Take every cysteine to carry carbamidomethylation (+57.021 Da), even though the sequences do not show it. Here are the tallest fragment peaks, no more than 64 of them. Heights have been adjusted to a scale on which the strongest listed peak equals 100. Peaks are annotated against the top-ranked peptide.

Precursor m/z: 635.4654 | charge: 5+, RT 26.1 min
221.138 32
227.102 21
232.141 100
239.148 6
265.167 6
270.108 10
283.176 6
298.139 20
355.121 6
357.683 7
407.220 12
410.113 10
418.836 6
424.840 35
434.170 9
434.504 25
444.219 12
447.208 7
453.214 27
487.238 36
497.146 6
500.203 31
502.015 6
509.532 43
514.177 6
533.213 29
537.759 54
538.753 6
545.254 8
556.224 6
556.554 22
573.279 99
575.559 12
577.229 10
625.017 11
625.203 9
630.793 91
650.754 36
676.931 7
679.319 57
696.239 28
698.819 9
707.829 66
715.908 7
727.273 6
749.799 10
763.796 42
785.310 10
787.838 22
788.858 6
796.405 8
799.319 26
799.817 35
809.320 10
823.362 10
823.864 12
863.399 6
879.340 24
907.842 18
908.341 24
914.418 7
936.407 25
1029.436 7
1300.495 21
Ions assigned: 232.141 [y2+] | 444.219 [y4+] | 357.683 [y6++] | 407.220 [y7++] | 487.238 [y8++] | 537.759 [y9++] | 573.279 [y10++] | 630.793 [y11++] | 679.319 [y12++] | 453.214 [y12+++] | 707.829 [y13++] | 787.838 [y14++] | 823.362 [y15++] | 936.407 [y17++] | 676.931 [b17+++] | 796.405 [y7-NH3+] | 698.819 [y13-H2O++] | 227.102 [internal-PE] | 270.108 [internal-GPD] | 298.139 [internal-PEA] | 823.864 [y15++ M+1]
Peptide call: [Acetyl]-CEHSQALHCHPEACGPDATCVNRPDGR - 0.90
Chemical formula: C125H193N45O45S4 | Monoisotopic mass: 3172.3080 Da | Intensity explained: 51% | Organism: Homo sapiens | Observed mass: 3172.291 Da

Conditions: The sample was taken from Homo sapiens. Recorded for this sample: strain: primary adipose-derived stem cells; medium: StemPro E8 serum- and albumin-free medium; time: 24 h preconditioning; method: nanoUPLC C18 reversed phase, Q Exactive Plus, positive mode, label-free. The proteins were cleaved with trypsin. Fragmentation = HCD.